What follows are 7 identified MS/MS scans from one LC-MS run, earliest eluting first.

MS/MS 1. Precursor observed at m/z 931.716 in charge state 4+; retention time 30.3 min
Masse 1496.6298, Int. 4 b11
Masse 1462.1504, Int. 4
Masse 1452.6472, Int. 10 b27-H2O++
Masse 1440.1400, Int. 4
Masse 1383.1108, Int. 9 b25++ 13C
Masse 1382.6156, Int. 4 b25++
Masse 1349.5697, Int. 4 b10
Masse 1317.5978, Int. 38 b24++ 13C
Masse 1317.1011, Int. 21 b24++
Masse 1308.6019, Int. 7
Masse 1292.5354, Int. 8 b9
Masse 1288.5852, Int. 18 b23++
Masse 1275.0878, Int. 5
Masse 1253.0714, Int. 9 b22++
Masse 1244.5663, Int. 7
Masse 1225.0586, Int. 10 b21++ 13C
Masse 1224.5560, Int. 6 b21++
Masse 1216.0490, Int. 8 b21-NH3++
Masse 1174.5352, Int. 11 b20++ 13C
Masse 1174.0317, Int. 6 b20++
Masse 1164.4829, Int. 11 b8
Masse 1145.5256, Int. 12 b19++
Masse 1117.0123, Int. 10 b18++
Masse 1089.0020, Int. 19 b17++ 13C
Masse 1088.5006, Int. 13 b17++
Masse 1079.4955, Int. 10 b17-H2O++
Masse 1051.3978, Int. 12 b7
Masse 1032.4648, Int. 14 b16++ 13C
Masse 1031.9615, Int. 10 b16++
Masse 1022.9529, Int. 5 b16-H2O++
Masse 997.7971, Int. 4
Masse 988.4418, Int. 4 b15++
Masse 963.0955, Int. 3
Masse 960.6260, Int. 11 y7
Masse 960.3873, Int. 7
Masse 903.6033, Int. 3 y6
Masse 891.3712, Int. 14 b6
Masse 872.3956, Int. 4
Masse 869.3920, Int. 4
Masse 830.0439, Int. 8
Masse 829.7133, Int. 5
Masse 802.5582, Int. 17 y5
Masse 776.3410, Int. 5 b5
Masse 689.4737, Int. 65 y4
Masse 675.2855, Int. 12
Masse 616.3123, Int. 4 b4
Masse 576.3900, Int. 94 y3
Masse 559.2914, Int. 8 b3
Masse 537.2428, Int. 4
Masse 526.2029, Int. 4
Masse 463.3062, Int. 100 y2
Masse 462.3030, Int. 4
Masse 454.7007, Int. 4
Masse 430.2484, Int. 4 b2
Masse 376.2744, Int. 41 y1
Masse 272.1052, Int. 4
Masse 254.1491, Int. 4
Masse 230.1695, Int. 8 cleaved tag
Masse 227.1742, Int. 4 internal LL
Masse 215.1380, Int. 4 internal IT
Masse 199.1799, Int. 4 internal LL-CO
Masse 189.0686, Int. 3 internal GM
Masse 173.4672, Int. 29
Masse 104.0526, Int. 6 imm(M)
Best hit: [+229.1629]-EAEGC[+57.0215]DC[+57.0215]LQGFQITHSLGGGTGAGMGTLLISK[+229.1629] (confident)

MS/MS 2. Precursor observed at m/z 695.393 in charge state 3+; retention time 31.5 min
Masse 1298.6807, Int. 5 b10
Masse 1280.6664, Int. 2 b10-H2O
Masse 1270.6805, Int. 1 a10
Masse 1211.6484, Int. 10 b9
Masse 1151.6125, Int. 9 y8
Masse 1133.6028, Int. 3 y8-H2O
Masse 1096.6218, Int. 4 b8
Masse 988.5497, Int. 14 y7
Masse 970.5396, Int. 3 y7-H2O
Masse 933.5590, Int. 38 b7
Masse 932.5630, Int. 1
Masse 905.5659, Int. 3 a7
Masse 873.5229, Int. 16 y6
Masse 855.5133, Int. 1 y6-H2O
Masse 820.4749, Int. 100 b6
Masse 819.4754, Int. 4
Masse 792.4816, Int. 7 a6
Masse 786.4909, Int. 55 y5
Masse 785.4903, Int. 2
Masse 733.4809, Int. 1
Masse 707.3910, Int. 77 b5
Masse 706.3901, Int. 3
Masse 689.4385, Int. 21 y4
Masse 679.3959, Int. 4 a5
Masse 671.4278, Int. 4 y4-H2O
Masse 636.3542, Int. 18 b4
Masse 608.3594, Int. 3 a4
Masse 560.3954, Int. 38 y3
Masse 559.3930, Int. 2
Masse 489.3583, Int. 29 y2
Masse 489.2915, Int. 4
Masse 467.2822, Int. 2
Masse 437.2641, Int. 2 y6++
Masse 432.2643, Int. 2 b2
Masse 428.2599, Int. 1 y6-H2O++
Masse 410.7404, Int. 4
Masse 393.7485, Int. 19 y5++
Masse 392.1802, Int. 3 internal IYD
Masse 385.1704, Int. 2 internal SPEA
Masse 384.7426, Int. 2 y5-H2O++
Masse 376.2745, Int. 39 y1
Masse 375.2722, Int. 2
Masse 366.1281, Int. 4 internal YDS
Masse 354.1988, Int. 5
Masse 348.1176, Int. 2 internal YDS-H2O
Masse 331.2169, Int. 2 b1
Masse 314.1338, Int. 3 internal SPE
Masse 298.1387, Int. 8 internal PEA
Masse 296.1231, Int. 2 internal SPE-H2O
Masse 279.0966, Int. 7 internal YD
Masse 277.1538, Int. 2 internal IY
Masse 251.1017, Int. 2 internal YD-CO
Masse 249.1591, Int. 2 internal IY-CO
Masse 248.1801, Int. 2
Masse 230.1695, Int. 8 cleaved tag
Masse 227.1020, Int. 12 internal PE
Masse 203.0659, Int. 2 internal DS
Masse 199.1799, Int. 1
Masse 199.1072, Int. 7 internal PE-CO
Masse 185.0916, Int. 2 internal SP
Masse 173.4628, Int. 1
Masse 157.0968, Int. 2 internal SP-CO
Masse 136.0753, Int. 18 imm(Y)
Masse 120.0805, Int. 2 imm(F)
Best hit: [+229.1629]-TTGFALIYDSPEALK[+229.1629] (confident)

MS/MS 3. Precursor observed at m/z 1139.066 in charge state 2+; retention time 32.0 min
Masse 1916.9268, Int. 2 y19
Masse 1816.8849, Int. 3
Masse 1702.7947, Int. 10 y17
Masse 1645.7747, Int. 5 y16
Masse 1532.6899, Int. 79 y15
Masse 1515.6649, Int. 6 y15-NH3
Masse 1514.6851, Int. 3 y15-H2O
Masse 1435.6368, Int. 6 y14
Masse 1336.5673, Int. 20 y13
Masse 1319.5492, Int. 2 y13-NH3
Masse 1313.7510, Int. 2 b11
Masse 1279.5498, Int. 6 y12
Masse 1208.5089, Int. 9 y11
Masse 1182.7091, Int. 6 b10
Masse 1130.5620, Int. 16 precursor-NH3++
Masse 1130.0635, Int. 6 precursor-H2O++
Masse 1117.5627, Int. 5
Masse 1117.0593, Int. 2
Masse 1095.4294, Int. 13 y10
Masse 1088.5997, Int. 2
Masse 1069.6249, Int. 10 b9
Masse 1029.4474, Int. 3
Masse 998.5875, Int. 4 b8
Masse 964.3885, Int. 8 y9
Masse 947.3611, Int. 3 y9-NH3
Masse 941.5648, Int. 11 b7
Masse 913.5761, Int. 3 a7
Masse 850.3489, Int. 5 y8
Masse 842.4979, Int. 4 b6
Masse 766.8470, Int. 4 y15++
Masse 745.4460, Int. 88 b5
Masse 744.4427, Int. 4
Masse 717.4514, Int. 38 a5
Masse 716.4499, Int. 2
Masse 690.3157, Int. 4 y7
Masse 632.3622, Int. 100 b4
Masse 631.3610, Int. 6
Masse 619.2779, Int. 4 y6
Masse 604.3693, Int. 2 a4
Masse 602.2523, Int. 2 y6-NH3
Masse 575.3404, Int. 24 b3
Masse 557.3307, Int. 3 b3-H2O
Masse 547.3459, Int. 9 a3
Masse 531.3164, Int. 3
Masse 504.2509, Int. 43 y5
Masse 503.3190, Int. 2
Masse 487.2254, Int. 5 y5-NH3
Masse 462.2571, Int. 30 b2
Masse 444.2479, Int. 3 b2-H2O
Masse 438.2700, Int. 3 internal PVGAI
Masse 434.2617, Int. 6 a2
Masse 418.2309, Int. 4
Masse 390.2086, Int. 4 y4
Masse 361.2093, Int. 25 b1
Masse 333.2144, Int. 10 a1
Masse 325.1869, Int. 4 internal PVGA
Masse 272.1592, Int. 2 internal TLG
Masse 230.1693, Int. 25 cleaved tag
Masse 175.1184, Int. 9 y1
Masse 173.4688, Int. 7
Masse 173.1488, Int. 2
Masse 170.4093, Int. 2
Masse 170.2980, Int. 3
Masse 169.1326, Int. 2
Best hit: [+229.1629]-MTLGLPVGAIMNC[+57.0215]ADNSGAR (confident)

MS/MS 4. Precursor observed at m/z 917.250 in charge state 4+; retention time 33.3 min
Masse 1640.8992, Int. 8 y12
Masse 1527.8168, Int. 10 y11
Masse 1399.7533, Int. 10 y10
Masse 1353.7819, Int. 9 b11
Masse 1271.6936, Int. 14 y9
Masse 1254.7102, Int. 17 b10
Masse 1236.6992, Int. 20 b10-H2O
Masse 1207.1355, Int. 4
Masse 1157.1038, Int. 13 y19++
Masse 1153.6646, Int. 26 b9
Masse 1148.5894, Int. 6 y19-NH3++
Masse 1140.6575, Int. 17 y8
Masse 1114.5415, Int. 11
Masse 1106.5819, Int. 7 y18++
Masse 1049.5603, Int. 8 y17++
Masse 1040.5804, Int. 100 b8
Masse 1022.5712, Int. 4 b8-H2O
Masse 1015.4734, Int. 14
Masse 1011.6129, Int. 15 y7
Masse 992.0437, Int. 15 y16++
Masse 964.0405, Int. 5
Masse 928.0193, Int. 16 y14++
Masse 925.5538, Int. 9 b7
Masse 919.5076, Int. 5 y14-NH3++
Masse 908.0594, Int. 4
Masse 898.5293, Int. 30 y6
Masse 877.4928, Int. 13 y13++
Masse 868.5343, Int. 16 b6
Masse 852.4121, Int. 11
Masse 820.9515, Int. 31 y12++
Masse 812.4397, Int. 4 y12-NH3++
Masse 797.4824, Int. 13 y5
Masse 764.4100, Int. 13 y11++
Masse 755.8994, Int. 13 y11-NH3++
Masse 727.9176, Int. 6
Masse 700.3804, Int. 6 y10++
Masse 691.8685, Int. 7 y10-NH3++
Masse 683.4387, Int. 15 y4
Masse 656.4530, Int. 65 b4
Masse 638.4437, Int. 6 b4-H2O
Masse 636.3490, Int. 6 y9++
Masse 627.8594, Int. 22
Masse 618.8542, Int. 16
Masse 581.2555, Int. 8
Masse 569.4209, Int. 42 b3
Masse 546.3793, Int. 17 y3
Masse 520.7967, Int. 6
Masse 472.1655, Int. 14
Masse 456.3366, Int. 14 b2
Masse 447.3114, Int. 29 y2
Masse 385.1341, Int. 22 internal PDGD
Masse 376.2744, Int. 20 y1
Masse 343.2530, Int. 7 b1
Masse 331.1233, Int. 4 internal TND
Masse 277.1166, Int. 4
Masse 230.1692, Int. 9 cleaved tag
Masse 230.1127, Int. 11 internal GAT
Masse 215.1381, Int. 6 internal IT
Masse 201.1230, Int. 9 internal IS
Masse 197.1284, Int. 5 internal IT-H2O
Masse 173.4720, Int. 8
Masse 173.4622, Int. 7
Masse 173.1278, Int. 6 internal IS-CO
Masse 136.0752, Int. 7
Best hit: [+229.1629]-ILISPDGDITVTNDGATILQQMEITNHVAK[+229.1629] (confident)

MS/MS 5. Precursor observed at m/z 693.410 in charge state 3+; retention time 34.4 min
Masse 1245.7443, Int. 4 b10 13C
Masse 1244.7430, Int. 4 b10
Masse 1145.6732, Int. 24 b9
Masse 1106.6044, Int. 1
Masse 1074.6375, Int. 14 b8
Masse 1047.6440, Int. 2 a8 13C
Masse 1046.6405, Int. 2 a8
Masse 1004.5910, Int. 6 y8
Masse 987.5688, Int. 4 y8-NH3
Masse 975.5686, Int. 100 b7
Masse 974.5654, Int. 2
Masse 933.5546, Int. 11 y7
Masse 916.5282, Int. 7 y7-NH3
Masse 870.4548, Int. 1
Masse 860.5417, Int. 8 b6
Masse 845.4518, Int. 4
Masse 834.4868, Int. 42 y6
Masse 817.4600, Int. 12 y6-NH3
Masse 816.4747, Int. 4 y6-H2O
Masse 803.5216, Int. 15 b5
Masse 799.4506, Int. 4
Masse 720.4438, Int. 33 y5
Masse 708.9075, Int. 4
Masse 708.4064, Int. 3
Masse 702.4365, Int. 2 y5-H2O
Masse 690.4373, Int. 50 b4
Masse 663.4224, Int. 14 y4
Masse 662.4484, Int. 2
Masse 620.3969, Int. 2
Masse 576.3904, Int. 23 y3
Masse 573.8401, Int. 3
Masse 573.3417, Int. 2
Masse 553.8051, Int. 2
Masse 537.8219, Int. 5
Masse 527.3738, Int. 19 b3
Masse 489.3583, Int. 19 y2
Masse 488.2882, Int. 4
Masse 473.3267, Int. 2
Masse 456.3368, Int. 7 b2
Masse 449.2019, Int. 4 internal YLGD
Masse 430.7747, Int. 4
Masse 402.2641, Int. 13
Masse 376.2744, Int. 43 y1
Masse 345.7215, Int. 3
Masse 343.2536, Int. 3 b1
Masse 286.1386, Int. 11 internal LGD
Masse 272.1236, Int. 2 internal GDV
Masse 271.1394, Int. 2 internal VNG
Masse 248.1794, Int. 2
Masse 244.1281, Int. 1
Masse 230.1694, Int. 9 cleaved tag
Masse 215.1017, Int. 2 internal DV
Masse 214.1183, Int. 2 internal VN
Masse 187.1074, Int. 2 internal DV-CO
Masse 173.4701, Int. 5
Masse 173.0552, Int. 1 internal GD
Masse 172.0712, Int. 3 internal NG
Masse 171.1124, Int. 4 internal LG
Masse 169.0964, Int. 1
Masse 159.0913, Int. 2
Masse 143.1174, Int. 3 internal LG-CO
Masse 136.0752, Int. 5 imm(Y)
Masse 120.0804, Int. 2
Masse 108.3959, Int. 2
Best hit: [+229.1629]-LLAYLGDVAVNGSSIK[+229.1629] (confident)

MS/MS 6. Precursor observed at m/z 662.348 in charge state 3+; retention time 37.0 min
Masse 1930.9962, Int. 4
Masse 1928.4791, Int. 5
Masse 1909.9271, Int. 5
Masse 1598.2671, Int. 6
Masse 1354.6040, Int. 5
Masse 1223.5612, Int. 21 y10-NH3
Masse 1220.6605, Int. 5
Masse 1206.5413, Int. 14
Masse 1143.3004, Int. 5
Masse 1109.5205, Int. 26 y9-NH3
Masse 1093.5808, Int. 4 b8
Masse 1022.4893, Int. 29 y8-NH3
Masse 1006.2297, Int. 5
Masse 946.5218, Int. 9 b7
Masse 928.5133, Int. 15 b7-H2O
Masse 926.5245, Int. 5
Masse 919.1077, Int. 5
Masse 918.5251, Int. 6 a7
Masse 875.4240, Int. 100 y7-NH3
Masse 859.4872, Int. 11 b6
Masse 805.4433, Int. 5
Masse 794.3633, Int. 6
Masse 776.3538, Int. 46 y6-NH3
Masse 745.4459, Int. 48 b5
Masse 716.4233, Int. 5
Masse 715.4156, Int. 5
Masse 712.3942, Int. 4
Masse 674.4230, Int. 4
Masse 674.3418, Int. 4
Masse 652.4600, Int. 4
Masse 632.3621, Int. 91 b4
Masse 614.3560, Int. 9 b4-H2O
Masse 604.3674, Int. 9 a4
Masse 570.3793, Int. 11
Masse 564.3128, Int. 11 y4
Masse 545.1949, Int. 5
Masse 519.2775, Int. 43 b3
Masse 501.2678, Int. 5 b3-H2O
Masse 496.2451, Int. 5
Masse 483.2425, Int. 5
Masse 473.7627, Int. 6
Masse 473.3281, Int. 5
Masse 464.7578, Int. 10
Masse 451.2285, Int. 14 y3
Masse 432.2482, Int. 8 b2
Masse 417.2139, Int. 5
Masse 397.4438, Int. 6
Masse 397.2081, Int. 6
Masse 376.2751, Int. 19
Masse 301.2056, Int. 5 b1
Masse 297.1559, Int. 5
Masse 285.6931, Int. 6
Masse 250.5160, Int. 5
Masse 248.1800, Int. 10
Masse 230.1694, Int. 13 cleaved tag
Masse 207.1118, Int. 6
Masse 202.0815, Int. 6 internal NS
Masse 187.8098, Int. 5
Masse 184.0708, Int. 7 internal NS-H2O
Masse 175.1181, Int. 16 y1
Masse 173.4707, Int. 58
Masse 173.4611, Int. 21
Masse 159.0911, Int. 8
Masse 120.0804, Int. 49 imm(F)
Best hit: [+229.1629]-AMSILNSFVNDIFER (confident)

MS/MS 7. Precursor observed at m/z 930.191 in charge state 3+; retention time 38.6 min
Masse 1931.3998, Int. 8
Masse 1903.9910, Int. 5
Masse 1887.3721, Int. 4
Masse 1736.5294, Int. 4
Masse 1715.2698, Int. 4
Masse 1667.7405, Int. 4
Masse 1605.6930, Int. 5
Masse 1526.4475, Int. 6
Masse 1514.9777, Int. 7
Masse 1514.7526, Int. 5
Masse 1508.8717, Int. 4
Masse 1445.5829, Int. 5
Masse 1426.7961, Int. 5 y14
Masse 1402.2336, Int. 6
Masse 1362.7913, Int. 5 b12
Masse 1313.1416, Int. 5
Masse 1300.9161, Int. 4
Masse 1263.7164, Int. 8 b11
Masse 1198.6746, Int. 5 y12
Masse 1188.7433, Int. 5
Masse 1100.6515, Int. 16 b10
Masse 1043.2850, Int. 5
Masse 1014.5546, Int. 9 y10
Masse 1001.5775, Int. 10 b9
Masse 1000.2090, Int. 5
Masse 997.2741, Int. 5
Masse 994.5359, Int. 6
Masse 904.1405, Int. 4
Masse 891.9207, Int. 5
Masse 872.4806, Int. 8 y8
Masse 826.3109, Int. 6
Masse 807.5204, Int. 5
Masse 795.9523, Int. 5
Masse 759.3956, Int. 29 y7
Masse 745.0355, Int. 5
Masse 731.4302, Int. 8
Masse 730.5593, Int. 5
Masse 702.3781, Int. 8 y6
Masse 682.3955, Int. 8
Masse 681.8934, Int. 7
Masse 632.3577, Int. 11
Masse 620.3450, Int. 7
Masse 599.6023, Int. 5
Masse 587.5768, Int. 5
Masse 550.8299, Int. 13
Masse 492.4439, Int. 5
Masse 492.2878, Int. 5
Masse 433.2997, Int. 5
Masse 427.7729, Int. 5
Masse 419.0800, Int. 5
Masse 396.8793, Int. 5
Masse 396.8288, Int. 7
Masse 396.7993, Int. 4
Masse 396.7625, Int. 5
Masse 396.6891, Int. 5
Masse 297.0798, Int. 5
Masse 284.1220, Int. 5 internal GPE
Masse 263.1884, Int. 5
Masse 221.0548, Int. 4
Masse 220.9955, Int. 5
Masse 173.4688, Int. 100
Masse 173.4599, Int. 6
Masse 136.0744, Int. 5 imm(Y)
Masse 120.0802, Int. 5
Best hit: [+229.1629]-IGIGSGSTVVYVVEAIAALGPEITSR (fairly confident)

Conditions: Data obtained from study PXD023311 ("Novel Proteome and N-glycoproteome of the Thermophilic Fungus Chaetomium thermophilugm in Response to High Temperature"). Origin (species): Thermochaetoides thermophila. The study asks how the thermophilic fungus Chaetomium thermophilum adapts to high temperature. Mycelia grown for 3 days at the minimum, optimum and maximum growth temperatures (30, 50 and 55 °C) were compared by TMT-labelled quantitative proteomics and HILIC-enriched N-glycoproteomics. Experimental condition: strain: CGMCC 3.17990; material: mycelium; medium: CCM medium; time: 3 days growth; temperature: 30, 50 and 55 °C mixed in one TMT set; fraction: 7. Protein cleavage by trypsin. The fragmentation method was HCD, and the measurements were made on Q Exactive Plus.